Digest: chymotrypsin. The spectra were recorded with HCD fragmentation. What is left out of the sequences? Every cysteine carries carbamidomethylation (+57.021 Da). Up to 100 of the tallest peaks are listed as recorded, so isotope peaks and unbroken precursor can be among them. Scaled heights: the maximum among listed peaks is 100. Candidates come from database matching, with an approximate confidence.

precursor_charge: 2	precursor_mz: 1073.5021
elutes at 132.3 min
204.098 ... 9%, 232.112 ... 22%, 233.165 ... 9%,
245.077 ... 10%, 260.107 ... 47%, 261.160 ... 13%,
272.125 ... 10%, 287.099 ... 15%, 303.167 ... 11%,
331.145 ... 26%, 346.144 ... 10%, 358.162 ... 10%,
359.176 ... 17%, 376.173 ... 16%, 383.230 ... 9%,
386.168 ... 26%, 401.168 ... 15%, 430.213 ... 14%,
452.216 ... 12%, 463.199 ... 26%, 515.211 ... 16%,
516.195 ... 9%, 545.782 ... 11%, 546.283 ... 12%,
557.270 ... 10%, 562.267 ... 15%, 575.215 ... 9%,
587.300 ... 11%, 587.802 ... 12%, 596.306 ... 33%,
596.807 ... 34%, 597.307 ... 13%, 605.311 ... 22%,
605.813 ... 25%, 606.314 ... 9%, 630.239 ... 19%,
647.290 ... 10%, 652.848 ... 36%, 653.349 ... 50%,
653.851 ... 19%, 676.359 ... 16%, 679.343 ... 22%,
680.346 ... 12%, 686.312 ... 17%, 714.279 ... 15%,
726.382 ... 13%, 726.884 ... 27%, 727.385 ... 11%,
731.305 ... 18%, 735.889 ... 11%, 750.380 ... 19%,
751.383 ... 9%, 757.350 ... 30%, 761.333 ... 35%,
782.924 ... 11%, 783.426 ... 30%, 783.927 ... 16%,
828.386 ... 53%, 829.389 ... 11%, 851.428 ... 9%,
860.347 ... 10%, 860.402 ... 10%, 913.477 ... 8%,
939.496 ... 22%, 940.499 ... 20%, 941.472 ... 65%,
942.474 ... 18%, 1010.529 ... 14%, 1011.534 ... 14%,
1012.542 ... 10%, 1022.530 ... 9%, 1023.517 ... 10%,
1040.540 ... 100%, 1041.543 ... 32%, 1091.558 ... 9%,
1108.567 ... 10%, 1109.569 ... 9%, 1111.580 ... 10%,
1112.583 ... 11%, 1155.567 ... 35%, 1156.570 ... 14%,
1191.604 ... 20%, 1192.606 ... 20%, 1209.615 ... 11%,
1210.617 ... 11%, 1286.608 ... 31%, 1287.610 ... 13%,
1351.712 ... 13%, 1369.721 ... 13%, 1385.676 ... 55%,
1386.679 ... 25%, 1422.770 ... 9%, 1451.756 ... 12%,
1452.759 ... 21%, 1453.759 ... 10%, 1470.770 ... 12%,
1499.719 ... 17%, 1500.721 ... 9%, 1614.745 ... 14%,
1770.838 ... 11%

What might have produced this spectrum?
#1 GKDQQEAALVDMVNDGVEDL (99%)

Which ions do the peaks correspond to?
m/z 1040.540: b10
m/z 941.472: b9
m/z 1385.676: b13
m/z 828.386: b8
m/z 761.333: y7
m/z 1155.567: b11
m/z 1041.543: b10 13C
m/z 1286.608: b12
m/z 757.350: b7
m/z 386.168: internal QQE
m/z 1386.679: b13 13C
m/z 942.474: b9 13C
m/z 1499.719: b14
m/z 686.312: b6
m/z 376.173: y3
m/z 401.168: internal DGVE
m/z 287.099: internal NDG
m/z 1156.570: b11 13C
m/z 1614.745: b15
m/z 1287.610: b12 13C
m/z 829.389: b8 13C
m/z 1770.838: b17
m/z 346.144: internal VDM
m/z 557.270: b5
m/z 1023.517: b10-NH3
m/z 272.125: internal EAA
m/z 647.290: y6
m/z 860.402: y8
m/z 1012.542: a10
m/z 358.162: y3-H2O
m/z 1022.530: b10-H2O
m/z 1500.721: b14 13C
m/z 913.477: a9

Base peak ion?
m/z 1040.540 is identified as b10, representing the first 10 residues (GKDQQEAALV), charge 1+.

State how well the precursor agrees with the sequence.
The theoretical value, m/z 1073.5021, yields a relative error of 0.0 ppm.